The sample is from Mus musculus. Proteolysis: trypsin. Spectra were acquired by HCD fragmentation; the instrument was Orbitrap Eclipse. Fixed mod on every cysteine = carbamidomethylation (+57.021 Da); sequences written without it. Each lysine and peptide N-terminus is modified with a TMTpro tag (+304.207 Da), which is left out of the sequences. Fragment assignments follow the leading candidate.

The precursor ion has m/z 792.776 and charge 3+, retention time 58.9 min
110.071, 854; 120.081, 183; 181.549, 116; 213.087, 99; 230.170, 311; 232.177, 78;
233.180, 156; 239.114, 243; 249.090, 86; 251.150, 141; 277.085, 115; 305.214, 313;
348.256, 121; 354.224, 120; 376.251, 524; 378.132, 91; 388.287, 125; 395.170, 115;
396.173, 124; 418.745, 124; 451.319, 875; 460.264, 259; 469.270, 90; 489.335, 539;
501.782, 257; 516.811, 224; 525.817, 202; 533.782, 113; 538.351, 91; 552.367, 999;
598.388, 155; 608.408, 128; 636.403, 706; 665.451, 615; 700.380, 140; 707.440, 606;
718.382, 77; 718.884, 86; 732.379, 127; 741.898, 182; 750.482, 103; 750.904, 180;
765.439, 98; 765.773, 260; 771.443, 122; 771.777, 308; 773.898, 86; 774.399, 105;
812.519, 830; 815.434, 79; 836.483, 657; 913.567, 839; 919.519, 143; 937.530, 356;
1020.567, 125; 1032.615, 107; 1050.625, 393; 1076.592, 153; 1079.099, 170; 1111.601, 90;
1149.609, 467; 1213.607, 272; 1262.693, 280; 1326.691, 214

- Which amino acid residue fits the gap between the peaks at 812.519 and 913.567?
  With a residue mass of 101.048, threonine (T) matches the gap of 101.048.

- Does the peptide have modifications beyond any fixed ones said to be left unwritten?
  Yes, record oxidation on M7.

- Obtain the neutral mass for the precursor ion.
  It is 2375.306 Da, since (m/z − 1.00728) × 3 gives that value.

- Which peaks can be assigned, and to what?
  451.319  y1 +K
552.367  y2 +T
665.451  y3 +L
812.519  y4 +F
913.567  y5 +T
1050.625  y6 +H
525.817  y6(2+)
376.251  b1 +A
489.335  b2 +L
636.403  b3 +F
707.440  b4 +A
836.483  b5 +E
937.530  b6 +T
1213.607  b8 +M[Oxidation]E
1326.691  b9 +L
732.379  b10(2+) +H
1032.615  y6-18
516.811  y6-18(2+)
919.519  b6-18
1020.567  b7-64
1149.609  b8-64
1262.693  b9-64
773.898  b11-18(2+)
348.256  a1
608.408  a3
771.443  precursor-64(3+)
239.114  int. HT
249.090  int. TM[Oxidation]
251.150  int. LH
277.085  int. M[Oxidation]E
378.132  int. ETM[Oxidation]
110.071  Imm-H
120.081  Imm-F
305.214  whole tag
771.777  precursor-64(3+) 13C
774.399  b11-18(2+) 13C

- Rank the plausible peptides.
  #1 ALFAETM[Oxidation]ELHTFLTK - 0.99

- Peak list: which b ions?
  b1, b2, b3, b4, b5, b6, b8, b9 and b10.